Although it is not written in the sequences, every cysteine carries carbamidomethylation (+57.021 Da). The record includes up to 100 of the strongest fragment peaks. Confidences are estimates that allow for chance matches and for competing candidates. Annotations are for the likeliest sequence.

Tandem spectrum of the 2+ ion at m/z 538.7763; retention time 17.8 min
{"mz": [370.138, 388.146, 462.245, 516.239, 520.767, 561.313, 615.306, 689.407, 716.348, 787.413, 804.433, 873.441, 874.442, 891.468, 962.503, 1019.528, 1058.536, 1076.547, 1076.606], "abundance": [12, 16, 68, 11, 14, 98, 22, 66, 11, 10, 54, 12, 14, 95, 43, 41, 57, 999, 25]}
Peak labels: y3 462.245 | y4 561.313 | y5 689.407 | y6 804.433 | y7 891.468 | y8 962.503 | y9 1019.528 | b5 388.146 | b6 516.239 | b7 615.306 | y6-17 787.413 | y7-17 874.442 | b5-18 370.138 | precursor 1076.547
Best match: GGASDKVTWR, probability 0.99
Theoretical neutral mass: 1075.5411 Da | Bond coverage: 7 of 9 | From protein: Vitamin B12 receptor (CCNA_01826, A0A0H3C7I0) | Protein's organism: Caulobacter vibrioides | Precursor neutral mass: 1075.538 Da | Specificity: one end was not made by the enzyme | Order not fixed by the main ion series: T8-R10

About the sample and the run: The sample analysed here came from Caulobacter vibrioides NA1000. Conditions of this sample: strain: NA1000; medium: PYE. Digested with trypsin. Source instrument: timsTOF Pro.